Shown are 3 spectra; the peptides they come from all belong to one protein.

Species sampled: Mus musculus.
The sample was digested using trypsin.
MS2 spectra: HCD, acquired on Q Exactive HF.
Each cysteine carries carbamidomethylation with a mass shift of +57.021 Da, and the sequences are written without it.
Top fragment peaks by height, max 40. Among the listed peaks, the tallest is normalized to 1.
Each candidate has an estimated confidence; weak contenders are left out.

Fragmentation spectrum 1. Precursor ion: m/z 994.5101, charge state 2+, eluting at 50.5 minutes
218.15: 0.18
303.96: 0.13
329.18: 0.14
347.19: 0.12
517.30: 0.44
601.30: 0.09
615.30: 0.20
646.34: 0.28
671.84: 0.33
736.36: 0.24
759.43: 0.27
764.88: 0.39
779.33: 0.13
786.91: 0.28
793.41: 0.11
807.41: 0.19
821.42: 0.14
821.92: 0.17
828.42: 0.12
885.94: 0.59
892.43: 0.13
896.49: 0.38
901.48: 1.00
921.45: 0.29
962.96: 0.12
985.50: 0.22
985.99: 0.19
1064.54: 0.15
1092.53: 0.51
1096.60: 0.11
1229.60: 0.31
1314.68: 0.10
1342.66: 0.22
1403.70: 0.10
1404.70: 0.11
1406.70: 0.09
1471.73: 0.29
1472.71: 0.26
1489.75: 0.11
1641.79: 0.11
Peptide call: ADSGRYELTVHLEGLEAK
P(correct): 99%
Runners-up: none in contention
Peaks accounted for:
mz,ion
901.48,y16(2+)
885.94,b16(2+)
1092.53,b10
517.30,y5
764.88,b14(2+)
896.49,y8
671.84,b12(2+)
1229.60,b11
921.45,b17(2+)
1471.73,b13
646.34,y6
759.43,y7
736.36,b13(2+)
985.50,parent-18(2+)
615.30,b11(2+)
985.99,parent-17(2+)
218.15,y2
821.92,b15(2+) M+1
1064.54,a10
821.42,b15(2+)
329.18,y3-18
779.33,b7
347.19,y3
1096.60,y10

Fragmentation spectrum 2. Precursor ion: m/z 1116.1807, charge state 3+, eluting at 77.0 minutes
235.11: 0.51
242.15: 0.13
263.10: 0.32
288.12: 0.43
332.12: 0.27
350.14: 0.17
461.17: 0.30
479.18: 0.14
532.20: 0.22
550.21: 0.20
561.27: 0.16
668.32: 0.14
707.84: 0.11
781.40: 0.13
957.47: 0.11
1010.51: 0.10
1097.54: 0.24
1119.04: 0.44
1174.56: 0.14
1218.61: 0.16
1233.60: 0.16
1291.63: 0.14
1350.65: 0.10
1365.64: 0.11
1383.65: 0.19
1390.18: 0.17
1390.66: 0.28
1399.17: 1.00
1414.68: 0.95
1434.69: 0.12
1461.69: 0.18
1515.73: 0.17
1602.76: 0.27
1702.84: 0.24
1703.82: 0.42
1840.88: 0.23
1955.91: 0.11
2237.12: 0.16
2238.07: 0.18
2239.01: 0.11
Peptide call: DFSEAPSFTQPLADHTSTPGYSTQLFCSVR
P(correct): 99%
Runners-up: none in contention
Peaks accounted for:
mz,ion
1399.17,y25(2+)
1414.68,y12
235.11,a2
1119.04,y20(2+)
288.12,int(SEA)
1703.82,y15
263.10,b2
461.17,b4-18
1390.66,y25-17(2+)
1602.76,y14
332.12,b3-18
1097.54,y9
1840.88,y16
532.20,b5-18
550.21,b5
350.14,b3
1390.18,y25-18(2+)
1515.73,y13
561.27,int(PSFTQ)
1233.60,y22(2+)
668.32,y5
479.18,b4
1174.56,y21-17(2+)
781.40,y6
242.15,int(QL)
1434.69,y26(2+)
707.84,y12(2+)
1955.91,y17
1350.65,y24(2+)
1010.51,y8

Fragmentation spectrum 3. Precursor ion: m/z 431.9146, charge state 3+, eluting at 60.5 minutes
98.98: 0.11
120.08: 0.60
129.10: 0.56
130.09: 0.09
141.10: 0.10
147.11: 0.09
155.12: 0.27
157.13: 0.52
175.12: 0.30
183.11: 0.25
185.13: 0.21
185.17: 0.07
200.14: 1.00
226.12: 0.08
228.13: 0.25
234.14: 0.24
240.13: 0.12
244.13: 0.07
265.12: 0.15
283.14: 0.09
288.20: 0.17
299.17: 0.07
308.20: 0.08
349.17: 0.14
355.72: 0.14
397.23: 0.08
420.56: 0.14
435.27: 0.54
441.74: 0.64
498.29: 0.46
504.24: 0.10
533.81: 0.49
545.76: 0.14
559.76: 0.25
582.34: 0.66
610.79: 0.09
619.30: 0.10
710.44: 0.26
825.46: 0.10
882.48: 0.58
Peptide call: NLALGDKFFLR
P(correct): 99%
Runners-up: none in contention
Peaks accounted for:
mz,ion
200.14,a2
582.34,y4
441.74,y7(2+)
120.08,imm. F
882.48,y7
435.27,y3
157.13,int(LA-28)
533.81,y9(2+)
498.29,y8(2+)
175.12,y1
710.44,y5
228.13,b2
185.13,int(LA)
288.20,y2
355.72,y5(2+)
825.46,y6
299.17,b3
244.13,int(DK)

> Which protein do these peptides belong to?
Myosin-binding protein H (Mybph, P70402).

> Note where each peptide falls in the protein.
NLALGDKFFLR (140-150), ADSGRYELTVHLEGLEAK (245-262), DFSEAPSFTQPLADHTSTPGYSTQLFCSVR (383-412).

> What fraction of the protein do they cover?
59 of its 483 residues (12%).